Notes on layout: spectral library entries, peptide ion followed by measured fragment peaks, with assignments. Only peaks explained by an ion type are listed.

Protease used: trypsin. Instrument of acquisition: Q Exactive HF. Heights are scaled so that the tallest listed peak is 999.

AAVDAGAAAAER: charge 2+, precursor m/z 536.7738
143.081 266 b2+
175.118 309 y1+
215.102 181 internal VD
242.149 73 b3+
286.138 68 internal AVD
357.176 76 b4+
446.235 139 y4+
517.271 356 y5+
588.307 195 y6+
645.330 909 y7+
716.367 693 y8+
831.394 999 y9+
930.459 117 y10+
Confidence: 99%